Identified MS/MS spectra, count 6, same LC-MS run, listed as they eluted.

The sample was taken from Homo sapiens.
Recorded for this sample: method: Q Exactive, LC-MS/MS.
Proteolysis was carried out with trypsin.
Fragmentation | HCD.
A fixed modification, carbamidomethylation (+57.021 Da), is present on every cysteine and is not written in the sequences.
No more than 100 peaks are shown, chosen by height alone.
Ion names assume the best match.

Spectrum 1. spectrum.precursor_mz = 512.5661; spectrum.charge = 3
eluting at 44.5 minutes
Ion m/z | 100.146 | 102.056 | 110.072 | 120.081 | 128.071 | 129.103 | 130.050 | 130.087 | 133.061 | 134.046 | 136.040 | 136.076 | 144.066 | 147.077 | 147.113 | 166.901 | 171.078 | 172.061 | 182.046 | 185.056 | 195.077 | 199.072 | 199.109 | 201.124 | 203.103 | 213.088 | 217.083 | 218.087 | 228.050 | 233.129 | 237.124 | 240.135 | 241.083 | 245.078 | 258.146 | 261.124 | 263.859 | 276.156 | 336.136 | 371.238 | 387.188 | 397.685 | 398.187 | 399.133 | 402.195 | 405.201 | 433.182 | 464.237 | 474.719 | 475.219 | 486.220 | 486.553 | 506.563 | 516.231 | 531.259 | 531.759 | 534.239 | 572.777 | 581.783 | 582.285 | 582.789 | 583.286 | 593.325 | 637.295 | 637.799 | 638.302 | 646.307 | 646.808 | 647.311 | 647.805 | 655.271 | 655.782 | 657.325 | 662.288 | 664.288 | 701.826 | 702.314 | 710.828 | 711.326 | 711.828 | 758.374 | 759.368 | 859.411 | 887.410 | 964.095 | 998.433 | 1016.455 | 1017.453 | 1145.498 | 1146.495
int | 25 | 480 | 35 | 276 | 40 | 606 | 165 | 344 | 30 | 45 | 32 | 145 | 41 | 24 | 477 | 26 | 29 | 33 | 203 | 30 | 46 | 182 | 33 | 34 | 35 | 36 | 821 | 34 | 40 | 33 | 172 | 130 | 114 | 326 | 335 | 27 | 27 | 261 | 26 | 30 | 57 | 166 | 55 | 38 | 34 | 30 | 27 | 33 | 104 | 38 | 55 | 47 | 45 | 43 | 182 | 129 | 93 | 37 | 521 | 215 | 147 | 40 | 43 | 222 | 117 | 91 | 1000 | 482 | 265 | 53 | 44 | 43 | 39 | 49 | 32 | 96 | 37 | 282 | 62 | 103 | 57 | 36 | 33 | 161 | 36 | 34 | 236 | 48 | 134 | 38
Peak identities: 147.113 y1 +K | 276.156 y2 +E | 405.201 y3 +E | 203.103 y3++ | 534.239 y4 +E | 474.719 y7++ +REE | 531.259 y8++ +L | 581.783 y9++ +T | 646.307 y10++ +E | 710.828 y11++ +E | 245.078 b2 +N(deam)E | 129.103 y1-H2O | 130.087 y1-NH3 | 258.146 y2-H2O | 387.188 y3-H2O | 516.231 y4-H2O | 572.777 y9-H2O++ | 637.295 y10-H2O++ | 701.826 y11-H2O++ | 702.314 y11-NH3++ | 228.050 b2-NH3 | 217.083 a2 | 506.563 p-H2O+++ | 371.238 int(TLR) | 102.056 imm. E | 218.087 a2 13C | 475.219 y7++ 13C | 531.759 y8++ 13C | 582.285 y9++ 13C | 582.789 y9++ 13C2 | 583.286 y9++ 13C3 | 637.799 y10-H2O++ 13C | 638.302 y10-H2O++ 13C2 | 646.808 y10++ 13C | 647.311 y10++ 13C2 | 711.326 y11++ 13C | 711.828 y11++ 13C2
Candidate peptides:
  N(deam)EETLREEEEEK, very high, 99%
Species: Homo sapiens

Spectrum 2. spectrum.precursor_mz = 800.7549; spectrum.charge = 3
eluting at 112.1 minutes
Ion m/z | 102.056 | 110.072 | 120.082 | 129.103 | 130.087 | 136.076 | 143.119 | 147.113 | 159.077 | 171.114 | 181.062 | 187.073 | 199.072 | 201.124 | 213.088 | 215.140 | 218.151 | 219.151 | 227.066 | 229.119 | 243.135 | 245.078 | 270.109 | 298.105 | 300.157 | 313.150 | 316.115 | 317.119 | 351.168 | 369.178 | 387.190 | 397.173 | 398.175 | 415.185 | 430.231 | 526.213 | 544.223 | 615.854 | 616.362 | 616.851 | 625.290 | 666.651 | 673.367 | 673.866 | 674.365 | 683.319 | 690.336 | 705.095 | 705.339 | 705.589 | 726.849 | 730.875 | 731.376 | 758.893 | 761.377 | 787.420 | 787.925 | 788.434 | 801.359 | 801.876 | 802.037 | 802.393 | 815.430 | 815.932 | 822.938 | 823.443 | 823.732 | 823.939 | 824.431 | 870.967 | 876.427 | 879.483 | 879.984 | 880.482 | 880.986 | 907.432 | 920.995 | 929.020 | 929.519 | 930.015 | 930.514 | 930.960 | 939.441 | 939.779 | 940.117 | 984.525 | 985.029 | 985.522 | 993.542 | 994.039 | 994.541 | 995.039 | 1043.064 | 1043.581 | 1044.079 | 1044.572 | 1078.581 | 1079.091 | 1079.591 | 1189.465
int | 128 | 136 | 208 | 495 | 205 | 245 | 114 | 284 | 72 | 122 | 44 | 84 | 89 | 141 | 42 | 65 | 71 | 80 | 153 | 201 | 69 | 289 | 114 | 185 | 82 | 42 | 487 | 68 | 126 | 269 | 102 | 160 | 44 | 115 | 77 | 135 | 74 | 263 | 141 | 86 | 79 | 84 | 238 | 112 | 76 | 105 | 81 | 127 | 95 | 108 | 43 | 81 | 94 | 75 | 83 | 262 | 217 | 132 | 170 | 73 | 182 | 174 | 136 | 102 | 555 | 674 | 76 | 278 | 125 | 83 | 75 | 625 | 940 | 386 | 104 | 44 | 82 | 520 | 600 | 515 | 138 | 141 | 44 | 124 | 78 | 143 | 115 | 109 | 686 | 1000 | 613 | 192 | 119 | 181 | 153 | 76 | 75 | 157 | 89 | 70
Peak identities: 147.113 y1 +K | 615.854 y10++ | 673.367 y11++ +N(deam) | 730.875 y12++ +D | 787.420 y13++ +I | 822.938 y14++ +A | 879.483 y15++ +L | 929.020 y16++ +V | 993.542 y17++ +E | 1043.064 y18++ +V | 1078.581 y19++ +A | 245.078 b2 +ED | 316.115 b3 +A | 415.185 b4 +V | 544.223 b5 +E | 129.103 y1-H2O | 130.087 y1-NH3 | 870.967 y15-NH3++ | 984.525 y17-H2O++ | 227.066 b2-H2O | 298.105 b3-H2O | 397.173 b4-H2O | 526.213 b5-H2O | 625.290 b6-H2O | 102.056 a1 | 387.190 a4 | 143.119 int(AV-CO) | 159.077 int(DA-CO) | 171.114 int(AV) | 187.073 int(DA) | 201.124 int(VE-CO) | 215.140 int(IE-CO) | 229.119 int(VE) | 243.135 int(IE) | 300.157 int(AVE) | 317.119 b3 13C | 398.175 b4-H2O 13C | 673.866 y11++ 13C | 674.365 y11++ 13C2 | 731.376 y12++ 13C | 787.925 y13++ 13C | 788.434 y13++ 13C2 | 823.443 y14++ 13C | 823.939 y14++ 13C2 | 879.984 y15++ 13C | 880.482 y15++ 13C2 | 880.986 y15++ 13C3 | 929.519 y16++ 13C | 930.015 y16++ 13C2 | 930.514 y16++ 13C3 | 985.029 y17-H2O++ 13C | 994.039 y17++ 13C | 994.541 y17++ 13C2 | 995.039 y17++ 13C3 | 1079.091 y19++ 13C | 1079.591 y19++ 13C2
Candidate peptides:
  EDAVEVLAIDN(deam)TSVRNRQIEK, high, 90%
  EDAVEVLAIDNTSVRN(deam)RQIEK, very low, 5%
These differ only in where the modification sits.
Species: Homo sapiens

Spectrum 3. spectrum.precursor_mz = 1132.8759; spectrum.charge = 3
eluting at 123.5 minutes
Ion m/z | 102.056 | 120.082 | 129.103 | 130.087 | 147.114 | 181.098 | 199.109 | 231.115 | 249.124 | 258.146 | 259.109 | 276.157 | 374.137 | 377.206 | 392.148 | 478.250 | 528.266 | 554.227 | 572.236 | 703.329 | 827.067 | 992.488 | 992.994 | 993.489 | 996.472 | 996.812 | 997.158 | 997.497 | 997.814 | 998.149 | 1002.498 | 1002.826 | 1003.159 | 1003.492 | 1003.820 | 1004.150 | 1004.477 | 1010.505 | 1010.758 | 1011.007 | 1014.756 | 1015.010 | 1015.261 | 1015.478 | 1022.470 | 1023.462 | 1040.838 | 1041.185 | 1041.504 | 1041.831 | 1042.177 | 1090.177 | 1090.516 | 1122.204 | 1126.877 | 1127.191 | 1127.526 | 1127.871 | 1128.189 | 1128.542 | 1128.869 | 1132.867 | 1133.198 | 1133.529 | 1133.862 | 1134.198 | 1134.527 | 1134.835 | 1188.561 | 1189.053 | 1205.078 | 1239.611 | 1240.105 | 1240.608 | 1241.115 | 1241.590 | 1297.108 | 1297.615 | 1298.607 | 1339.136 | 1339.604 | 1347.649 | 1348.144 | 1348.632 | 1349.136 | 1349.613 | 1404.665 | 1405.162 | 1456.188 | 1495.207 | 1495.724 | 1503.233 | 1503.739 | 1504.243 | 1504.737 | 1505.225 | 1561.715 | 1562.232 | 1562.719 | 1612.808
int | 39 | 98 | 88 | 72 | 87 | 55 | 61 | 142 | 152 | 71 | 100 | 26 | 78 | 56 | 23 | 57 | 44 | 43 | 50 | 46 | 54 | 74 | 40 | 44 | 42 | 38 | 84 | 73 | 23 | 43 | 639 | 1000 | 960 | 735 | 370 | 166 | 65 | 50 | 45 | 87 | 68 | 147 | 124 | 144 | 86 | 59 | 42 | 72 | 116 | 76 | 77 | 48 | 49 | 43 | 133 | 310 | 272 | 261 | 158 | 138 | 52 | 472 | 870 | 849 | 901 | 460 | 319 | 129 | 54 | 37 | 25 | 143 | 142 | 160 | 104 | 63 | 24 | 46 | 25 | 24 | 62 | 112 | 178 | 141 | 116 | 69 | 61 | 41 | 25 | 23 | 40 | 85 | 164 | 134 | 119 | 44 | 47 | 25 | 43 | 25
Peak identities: 147.114 y1 +K | 276.157 y2 +E | 377.206 y3 +T | 478.250 y4 +T | 1022.470 y9 | 1239.611 y22++ | 1297.108 y23++ +D | 1347.649 y24++ +T | 1503.233 y27++ +PTI | 1002.498 y27+++ | 1040.838 y28+++ +D | 392.148 b3 +EFD | 703.329 b6 +PTI | 129.103 y1-H2O | 130.087 y1-NH3 | 258.146 y2-H2O | 231.115 y4-NH3++ | 1339.136 y24-NH3++ | 259.109 b2-H2O | 374.137 b3-H2O | 572.236 b5-H2O | 102.056 a1 | 249.124 a2 | 1126.877 p-H2O+++ | 1127.191 p-NH3+++ | 1132.867 p+++ | 528.266 int(PTITD) | 120.082 imm. F | 1002.826 y27+++ 13C | 1003.159 y27+++ 13C2 | 1003.492 y27+++ 13C3 | 1127.526 p-NH3+++ 13C | 1133.198 p+++ 13C | 1133.529 p+++ 13C2 | 1133.862 p+++ 13C3 | 1240.105 y22++ 13C | 1240.608 y22++ 13C2 | 1241.115 y22++ 13C3 | 1297.615 y23++ 13C | 1348.144 y24++ 13C | 1503.739 y27++ 13C | 1504.243 y27++ 13C2 | 1504.737 y27++ 13C3
Candidate peptides:
  EFDPTITDASLSLPSRRMQNDTAENETTEK, high, 90%
Species: Homo sapiens

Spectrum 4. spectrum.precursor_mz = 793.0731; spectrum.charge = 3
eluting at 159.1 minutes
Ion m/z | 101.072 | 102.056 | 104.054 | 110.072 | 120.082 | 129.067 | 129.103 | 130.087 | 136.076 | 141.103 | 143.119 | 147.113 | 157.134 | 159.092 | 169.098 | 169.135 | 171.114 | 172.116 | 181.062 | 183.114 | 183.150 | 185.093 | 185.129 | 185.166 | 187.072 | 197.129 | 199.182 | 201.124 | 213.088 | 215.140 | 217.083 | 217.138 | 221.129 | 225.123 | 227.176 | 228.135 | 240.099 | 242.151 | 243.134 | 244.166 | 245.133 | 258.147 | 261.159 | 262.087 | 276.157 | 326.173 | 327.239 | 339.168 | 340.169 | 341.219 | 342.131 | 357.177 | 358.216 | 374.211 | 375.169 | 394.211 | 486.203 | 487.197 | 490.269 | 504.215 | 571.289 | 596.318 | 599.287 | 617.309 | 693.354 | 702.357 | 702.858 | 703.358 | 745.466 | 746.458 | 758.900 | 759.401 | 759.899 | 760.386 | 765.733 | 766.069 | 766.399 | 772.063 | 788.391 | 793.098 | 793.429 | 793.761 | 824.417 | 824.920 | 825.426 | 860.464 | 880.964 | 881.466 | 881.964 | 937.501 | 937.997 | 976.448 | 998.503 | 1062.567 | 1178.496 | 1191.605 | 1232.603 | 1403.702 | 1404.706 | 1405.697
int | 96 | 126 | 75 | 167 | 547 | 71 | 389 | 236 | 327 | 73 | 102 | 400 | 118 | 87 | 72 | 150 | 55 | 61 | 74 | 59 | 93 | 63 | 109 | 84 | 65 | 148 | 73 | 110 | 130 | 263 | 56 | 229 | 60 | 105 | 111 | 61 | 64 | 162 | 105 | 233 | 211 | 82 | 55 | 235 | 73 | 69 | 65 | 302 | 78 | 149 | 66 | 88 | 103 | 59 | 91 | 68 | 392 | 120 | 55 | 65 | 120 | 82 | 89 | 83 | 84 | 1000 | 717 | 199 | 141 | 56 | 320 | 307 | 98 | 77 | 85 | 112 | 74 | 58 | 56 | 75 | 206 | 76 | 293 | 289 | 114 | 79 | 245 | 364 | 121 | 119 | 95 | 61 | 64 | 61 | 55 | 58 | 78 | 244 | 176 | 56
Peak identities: 147.113 y1 +K | 276.157 y2 +E | 745.466 y6 | 1062.567 y9 +TTD | 1191.605 y10 +E | 596.318 y10++ | 1403.702 y12 +PD | 702.357 y12++ | 758.900 y13++ +L | 824.417 y14++ +M | 880.964 y15++ +I | 937.501 y16++ +I | 243.134 b2 +EL | 357.177 b3 +N | 504.215 b4 +M(ox) | 617.309 b5 +I | 129.103 y1-H2O | 130.087 y1-NH3 | 258.147 y2-H2O | 693.354 y12-H2O++ | 225.123 b2-H2O | 339.168 b3-H2O | 486.203 b4-H2O | 599.287 b5-H2O | 102.056 a1 | 215.140 a2 | 183.114 int(TV-H2O) | 185.093 int(PD-CO) | 199.182 int(II-CO) | 201.124 int(TV) | 213.088 int(PD) | 217.083 int(TD) | 217.138 int(IM-CO) | 227.176 int(II) | 228.135 int(LN) | 245.133 int(IM) | 262.087 int(NM(ox)) | 326.173 int(LPD) | 342.131 int(PDE) | 358.216 int(IIM) | 374.211 int(M(ox)II) | 375.169 int(LNM(ox)) | 104.054 imm. M | 340.169 b3-H2O 13C | 702.858 y12++ 13C | 703.358 y12++ 13C2 | 759.401 y13++ 13C | 759.899 y13++ 13C2 | 824.920 y14++ 13C | 825.426 y14++ 13C2 | 881.466 y15++ 13C | 881.964 y15++ 13C2 | 937.997 y16++ 13C | 1404.706 y12 13C
Candidate peptides:
  ELNM(ox)IIMLPDETTDLRTVEK, very high, 99%
Species: Homo sapiens

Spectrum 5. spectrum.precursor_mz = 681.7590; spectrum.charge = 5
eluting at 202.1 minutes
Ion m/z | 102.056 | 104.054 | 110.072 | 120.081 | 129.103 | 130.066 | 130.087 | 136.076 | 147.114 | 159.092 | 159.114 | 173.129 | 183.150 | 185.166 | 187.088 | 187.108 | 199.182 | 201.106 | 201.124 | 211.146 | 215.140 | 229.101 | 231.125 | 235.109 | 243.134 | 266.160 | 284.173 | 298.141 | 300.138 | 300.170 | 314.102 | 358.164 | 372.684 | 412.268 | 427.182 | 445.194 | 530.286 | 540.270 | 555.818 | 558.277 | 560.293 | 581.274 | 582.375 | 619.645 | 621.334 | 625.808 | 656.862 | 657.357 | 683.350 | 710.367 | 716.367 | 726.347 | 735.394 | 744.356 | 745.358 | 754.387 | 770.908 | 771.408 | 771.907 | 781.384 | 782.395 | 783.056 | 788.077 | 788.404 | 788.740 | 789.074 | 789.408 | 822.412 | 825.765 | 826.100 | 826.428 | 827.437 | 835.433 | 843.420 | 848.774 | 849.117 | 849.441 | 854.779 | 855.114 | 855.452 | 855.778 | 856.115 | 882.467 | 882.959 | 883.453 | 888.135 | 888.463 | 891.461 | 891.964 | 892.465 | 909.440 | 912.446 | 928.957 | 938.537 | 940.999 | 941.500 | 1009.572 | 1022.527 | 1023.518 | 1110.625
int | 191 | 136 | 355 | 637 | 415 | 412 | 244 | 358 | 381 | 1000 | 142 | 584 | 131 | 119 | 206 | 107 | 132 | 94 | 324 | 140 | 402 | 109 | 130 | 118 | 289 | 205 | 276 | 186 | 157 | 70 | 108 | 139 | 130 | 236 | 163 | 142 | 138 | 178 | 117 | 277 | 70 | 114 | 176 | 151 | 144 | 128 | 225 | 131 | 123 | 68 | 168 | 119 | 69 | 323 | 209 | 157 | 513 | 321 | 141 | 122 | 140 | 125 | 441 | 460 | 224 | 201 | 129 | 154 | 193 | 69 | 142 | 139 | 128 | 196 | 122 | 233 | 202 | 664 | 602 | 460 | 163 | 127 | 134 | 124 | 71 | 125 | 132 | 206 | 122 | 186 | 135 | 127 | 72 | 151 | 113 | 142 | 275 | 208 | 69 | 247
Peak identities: 147.114 y1 +K | 284.173 y2 +H | 412.268 y3 +K | 582.375 y5 +AV | 938.537 y8 +ENL | 1009.572 y9 +A | 1110.625 y10 +T | 555.818 y10++ | 621.334 y11++ +M | 656.862 y12++ +A | 770.908 y14++ +PM | 891.461 y16++ +QL | 940.999 y17++ +V | 754.387 y20+++ +DQH | 788.077 y21+++ +T | 825.765 y22+++ +L | 854.779 y23+++ +S | 243.134 b2 +LE | 358.164 b3 +D | 445.194 b4 +S | 558.277 b5 +L | 744.356 b6 +W | 843.420 b7 +V | 129.103 y1-H2O | 130.087 y1-NH3 | 266.160 y2-H2O | 882.467 y16-H2O++ | 427.182 b4-H2O | 540.270 b5-H2O | 726.347 b6-H2O | 912.446 b8-H2O | 215.140 a2 | 530.286 a5 | 159.114 int(VS-CO) | 173.129 int(SL-CO) | 183.150 int(LP-CO) | 187.108 int(VS) | 201.106 int(PM-CO) | 201.124 int(SL) | 211.146 int(LP) | 229.101 int(PM) | 300.138 int(PMA) | 300.170 int(LW) | 102.056 imm. E | 104.054 imm. M | 110.072 imm. H | 159.092 imm. W | 745.358 b6 13C | 771.408 y14++ 13C | 771.907 y14++ 13C2 | 826.100 y22+++ 13C | 826.428 y22+++ 13C2 | 855.114 y23+++ 13C | 855.452 y23+++ 13C2 | 891.964 y16++ 13C | 892.465 y16++ 13C2 | 941.500 y17++ 13C
Candidate peptides:
  LEDSLWVSLTDQHVQLPMAMTAENLAVKHK, very high, 99%
Species: Homo sapiens

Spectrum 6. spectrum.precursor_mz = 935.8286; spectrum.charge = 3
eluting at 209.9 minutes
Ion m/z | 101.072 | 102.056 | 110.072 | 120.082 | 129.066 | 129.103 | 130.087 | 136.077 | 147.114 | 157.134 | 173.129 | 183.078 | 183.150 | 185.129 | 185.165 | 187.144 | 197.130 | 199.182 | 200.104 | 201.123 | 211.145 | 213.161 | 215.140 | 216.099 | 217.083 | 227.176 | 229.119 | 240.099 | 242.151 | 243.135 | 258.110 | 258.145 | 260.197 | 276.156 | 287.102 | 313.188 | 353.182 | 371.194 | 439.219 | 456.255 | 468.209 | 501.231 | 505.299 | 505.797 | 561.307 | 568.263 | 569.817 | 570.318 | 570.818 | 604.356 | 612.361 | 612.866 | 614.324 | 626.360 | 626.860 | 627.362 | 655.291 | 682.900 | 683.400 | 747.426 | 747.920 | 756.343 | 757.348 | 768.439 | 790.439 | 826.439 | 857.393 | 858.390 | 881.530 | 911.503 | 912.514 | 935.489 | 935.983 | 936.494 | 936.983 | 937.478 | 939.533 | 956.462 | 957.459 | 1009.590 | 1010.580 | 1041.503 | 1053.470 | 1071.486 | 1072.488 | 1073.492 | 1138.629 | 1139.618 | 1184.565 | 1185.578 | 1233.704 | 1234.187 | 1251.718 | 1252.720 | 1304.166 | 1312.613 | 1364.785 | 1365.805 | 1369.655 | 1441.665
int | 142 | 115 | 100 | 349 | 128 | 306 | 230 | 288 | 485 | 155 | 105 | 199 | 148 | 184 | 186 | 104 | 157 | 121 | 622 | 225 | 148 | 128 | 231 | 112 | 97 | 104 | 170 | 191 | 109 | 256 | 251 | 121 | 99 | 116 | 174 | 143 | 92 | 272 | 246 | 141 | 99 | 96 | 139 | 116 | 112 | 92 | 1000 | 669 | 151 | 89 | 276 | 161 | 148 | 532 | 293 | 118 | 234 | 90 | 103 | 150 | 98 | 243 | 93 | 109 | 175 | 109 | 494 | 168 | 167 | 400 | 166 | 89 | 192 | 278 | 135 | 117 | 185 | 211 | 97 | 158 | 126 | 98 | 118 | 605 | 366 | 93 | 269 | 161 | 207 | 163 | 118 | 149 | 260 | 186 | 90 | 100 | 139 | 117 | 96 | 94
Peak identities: 147.114 y1 +K | 276.156 y2 +E | 439.219 y3 +Y | 568.263 y4 +E | 655.291 y5 +S | 756.343 y6 +T | 857.393 y7 +T | 956.462 y8 +V | 1071.486 y9 +D | 1184.565 y10 +L | 1312.613 y11 +Q | 1441.665 y12 +E | 200.104 b2 +AQ | 313.188 b3 +I | 768.439 b6 +EK(ac)R | 881.530 b7 +I | 1009.590 b8 +Q | 505.299 b8++ | 1138.629 b9 +E | 569.817 b9++ | 1251.718 b10 +I | 626.360 b10++ | 1364.785 b11 +I | 682.900 b11++ | 747.426 b12++ +E | 129.103 y1-H2O | 130.087 y1-NH3 | 258.145 y2-H2O | 1053.470 y9-H2O | 183.078 b2-NH3 | 561.307 b9-NH3++ | 1233.704 b10-H2O | 173.129 int(VT-CO) | 199.182 int(II-CO) | 201.123 int(VT) | 215.140 int(IE-CO) | 217.083 int(SE) | 227.176 int(II) | 229.119 int(LD) | 240.099 int(QE-H2O) | 242.151 int(QI) | 243.135 int(IE) | 258.110 int(QE) | 353.182 int(QIE-H2O) | 371.194 int(QIE) | 456.255 int(EK(ac)R) | 101.072 imm. Q | 102.056 imm. E | 136.077 imm. Y | 505.797 b8++ 13C | 570.318 b9++ 13C | 570.818 b9++ 13C2 | 626.860 b10++ 13C | 627.362 b10++ 13C2 | 683.400 b11++ 13C | 757.348 y6 13C | 858.390 y7 13C | 957.459 y8 13C | 1072.488 y9 13C | 1073.492 y9 13C2 | 1185.578 y10 13C | 1252.720 b10 13C
Candidate peptides:
  AQIEK(ac)RIQEIIEQLDVTTSEYEK, very high, 98%
Species: Homo sapiens